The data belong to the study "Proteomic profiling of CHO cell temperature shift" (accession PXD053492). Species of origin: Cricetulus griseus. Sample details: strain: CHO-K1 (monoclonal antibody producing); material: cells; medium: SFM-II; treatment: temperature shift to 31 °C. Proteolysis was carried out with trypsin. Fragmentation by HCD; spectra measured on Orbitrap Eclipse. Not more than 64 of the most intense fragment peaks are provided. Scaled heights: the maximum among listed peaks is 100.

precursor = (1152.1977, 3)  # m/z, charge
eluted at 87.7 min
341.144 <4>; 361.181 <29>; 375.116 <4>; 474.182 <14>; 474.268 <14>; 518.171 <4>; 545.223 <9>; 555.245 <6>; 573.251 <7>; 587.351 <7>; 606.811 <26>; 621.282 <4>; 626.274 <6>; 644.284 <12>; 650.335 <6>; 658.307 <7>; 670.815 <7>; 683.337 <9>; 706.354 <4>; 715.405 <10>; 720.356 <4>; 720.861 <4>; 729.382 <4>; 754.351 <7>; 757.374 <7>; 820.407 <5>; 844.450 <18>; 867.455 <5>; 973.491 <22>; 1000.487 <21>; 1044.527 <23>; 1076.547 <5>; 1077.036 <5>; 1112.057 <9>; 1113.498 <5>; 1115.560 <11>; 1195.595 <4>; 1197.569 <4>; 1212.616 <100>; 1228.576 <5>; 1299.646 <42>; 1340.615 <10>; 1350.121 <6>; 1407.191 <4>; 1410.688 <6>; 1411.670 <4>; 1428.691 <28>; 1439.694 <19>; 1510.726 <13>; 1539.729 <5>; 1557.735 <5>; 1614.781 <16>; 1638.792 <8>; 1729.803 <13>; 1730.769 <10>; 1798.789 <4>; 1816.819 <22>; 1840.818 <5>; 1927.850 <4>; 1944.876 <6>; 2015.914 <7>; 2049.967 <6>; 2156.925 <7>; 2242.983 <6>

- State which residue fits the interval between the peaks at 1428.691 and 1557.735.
  The residue mass of glutamate (E) is 129.043, which matches the gap of 129.044.

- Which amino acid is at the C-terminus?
  Residue: arginine (R).

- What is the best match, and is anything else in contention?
  VDGSDVALKDPDQVAQSDGEESPAAEEQLLGER
Probability: 99%
Next best: nothing close

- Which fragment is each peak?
  341.144 (b4-H2O+); 361.181 (y3+); 375.116 (int DGSD); 474.182 (b5+); 474.268 (y4+); 555.245 (b6-H2O+); 573.251 (b6+); 587.351 (y5+); 606.811 (y11++); 626.274 (b7-H2O+); 644.284 (b7+); 650.335 (y12++); 670.815 (b13++); 715.405 (y6+); 720.356 (b14++); 720.861 (b14++ isotope); 757.374 (b8+); 844.450 (y7+); 867.455 (b9-H2O+); 973.491 (y8+); 1000.487 (b10+); 1044.527 (y9+); 1113.498 (b22-NH3++); 1115.560 (y10+); 1195.595 (y11-NH3+); 1212.616 (y11+); 1299.646 (y12+); 1340.615 (b13+); 1410.688 (y13-H2O+); 1411.670 (y13-NH3+); 1428.691 (y13+); 1439.694 (b14+); 1510.726 (b15+); 1539.729 (y14-H2O+); 1557.735 (y14+); 1614.781 (y15+); 1638.792 (b16+); 1729.803 (y16+); 1798.789 (y17-H2O+); 1816.819 (y17+); 1927.850 (y18-NH3+); 1944.876 (y18+); 2015.914 (y19+); 2242.983 (b22+)

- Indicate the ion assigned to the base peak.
  The signal at m/z 1212.616 corresponds to y11+, namely the last 11 residues (PAAEEQLLGER), charge 1+.

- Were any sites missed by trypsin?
  The number of missed sites is 1: after K9.

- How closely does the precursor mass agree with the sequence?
  The calculated m/z is 1152.2079, so the error is -8.9 ppm.

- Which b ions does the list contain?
  b5, b6, b7, b8, b10, b13, b14, b15, b16 and b22.